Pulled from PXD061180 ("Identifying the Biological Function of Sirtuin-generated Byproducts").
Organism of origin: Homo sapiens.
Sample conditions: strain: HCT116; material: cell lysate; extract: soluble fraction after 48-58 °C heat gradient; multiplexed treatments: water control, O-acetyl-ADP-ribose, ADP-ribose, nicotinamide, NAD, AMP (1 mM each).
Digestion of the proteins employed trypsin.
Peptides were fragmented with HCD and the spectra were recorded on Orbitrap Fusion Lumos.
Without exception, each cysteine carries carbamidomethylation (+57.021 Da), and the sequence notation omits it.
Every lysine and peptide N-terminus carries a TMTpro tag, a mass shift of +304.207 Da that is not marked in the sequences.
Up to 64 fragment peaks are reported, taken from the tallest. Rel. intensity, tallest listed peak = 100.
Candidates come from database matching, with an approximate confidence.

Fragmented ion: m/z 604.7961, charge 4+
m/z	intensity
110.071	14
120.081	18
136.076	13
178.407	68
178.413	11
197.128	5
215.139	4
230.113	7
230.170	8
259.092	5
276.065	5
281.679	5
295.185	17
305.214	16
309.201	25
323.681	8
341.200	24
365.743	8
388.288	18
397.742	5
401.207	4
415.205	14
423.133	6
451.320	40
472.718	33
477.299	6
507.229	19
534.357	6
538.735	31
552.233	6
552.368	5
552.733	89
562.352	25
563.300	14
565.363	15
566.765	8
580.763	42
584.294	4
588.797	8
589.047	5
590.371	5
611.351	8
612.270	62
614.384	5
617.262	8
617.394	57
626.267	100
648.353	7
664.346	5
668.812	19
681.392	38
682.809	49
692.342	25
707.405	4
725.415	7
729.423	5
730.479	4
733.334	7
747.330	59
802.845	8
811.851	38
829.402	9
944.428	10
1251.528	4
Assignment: EEEHDCFLEEIM(+15.99)T(-18.01)K (highly likely)
Chemical formula: C92[13C]14H164N20[15N]4O35S2
Calculated monoisotopic mass: 2415.1583 Da
Precursor error: -1.3 ppm
Share of listed intensity explained: 63%
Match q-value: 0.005
Organism: Homo sapiens
Fragment assignments: {"immonium H": 110.071, "immonium F": 120.081, "internal EE": 259.092, "internal DC": 276.065, "tag ion": 305.214, "y3-CH4SO 2+": 309.201, "y3 2+": 341.200, "y4-CH4SO 2+": 365.743, "y4 2+": 397.742, "b4 2+": 415.205, "internal DCF": 423.133, "y1": 451.320, "b5 2+": 472.718, "y2": 534.357, "b6 2+": 552.733, "b2": 563.300, "precursor-CH4SO 4+": 588.797, "precursor-CH4SO 4+ M+1": 589.047, "b7-H2O 2+": 617.262, "y3-CH4SO": 617.394, "b7 2+": 626.267, "y8-NH3 2+": 648.353, "a3": 664.346, "y3": 681.392, "b8 2+": 682.809, "b3": 692.342, "y4-CH4SO": 730.479, "b9 2+": 747.330, "b10-H2O 2+": 802.845, "b10 2+": 811.851, "b4": 829.402, "b5": 944.428, "b7": 1251.528}